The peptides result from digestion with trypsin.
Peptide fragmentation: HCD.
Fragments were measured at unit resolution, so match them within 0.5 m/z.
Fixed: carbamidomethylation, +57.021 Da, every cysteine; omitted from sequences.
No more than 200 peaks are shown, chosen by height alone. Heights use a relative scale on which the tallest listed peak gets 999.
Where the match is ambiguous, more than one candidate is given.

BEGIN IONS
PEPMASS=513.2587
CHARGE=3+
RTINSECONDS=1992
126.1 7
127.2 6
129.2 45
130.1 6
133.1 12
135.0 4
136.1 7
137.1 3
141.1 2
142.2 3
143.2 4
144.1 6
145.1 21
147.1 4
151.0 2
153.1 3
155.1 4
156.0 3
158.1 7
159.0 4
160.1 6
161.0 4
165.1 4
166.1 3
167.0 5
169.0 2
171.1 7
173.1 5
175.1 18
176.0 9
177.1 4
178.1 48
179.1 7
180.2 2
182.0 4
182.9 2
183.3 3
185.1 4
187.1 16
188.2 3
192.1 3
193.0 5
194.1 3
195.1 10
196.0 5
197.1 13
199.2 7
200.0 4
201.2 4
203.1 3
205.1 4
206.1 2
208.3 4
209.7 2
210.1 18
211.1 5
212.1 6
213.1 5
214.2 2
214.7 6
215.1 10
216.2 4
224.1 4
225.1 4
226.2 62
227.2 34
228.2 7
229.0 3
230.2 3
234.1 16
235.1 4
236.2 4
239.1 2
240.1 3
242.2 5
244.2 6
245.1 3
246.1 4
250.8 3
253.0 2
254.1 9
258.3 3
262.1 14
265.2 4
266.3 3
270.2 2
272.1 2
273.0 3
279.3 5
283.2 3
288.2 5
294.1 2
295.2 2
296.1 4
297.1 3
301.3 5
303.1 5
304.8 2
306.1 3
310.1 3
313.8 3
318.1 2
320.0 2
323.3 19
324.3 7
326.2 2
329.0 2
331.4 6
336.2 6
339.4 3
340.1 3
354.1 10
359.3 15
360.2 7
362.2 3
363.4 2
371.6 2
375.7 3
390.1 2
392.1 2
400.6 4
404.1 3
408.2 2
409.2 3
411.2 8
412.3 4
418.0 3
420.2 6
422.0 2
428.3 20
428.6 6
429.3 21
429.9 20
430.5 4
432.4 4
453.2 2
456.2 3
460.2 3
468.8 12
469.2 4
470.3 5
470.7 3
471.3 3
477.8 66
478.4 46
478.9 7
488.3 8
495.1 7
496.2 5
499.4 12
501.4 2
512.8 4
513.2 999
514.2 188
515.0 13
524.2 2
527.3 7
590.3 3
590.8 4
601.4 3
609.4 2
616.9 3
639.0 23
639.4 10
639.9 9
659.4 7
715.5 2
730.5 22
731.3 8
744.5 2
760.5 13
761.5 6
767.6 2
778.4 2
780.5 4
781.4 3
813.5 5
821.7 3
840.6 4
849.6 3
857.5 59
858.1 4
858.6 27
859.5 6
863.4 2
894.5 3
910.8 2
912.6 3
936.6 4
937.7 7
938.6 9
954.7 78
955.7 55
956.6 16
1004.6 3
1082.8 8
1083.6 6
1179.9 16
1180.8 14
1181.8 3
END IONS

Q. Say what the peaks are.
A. 175.1 [y_1] | 331.4 [y_3] | 428.3 [y_4] | 499.4 [y_5] | 659.4 [y_6] | 760.5 [y_7] | 857.5 [y_8] | 429.3 [y_8++] | 954.7 [y_9] | 477.8 [y_9++] | 1082.8 [y_10] | 1179.9 [y_11] | 639.0 [y_12++] | 262.1 [b_2] | 359.3 [b_3] | 456.2 [b_4] | 778.4 [b_7] | 158.1 [y_1-NH3] | 761.5 [y_7 isotope] | 955.7 [y_9 isotope] | 1180.8 [y_11 isotope]

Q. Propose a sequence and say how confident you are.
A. {"TCPPKPPTCAPGVR": "99%"}

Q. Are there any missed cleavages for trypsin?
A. None.

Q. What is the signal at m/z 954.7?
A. The m/z 954.7 peak is y_9, meaning the last 9 residues (PPTCAPGVR), charge 1+.

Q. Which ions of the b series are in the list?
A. b2, b3, b4 and b7.